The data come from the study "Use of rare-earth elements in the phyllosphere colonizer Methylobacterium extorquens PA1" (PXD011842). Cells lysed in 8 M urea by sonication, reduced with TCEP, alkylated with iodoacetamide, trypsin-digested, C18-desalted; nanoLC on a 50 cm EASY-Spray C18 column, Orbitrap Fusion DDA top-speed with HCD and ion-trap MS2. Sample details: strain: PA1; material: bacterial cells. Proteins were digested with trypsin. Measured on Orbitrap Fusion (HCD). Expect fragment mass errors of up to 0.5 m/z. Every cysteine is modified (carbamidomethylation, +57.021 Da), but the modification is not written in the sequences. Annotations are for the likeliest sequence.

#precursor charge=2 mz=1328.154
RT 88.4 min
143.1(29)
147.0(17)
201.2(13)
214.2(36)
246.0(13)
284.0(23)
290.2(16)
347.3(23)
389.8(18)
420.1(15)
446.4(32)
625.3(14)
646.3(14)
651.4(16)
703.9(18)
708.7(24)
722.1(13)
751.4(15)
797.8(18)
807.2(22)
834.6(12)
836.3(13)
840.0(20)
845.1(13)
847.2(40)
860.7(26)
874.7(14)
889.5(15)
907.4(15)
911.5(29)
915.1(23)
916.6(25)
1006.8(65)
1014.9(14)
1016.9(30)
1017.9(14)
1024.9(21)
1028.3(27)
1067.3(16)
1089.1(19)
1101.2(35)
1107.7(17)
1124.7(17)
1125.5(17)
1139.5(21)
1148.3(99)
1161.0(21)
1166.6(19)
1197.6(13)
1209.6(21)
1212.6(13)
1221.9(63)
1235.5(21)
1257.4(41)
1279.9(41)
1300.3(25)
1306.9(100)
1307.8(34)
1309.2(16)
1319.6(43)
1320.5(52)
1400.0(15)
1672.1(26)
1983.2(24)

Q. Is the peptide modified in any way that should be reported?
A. Yes - carbamylation on the N-terminus.

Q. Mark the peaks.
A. 147.0 (y1), 347.3 (y3), 446.4 (y4), 708.7 (y6), 1279.9 (y12), 1148.3 (y21^2+), 1221.9 (y22^2+), 1257.4 (y23^2+), 143.1 (b1), 214.2 (b2), 874.7 (b16^2+), 1107.7 (a10), 1006.8 (y18^2+ or b9), 1319.6 (parent-H2O^2+)

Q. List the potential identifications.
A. (carb)-VAFPADYQAEQLAGKDAEFDVTVK
Match confidence: probable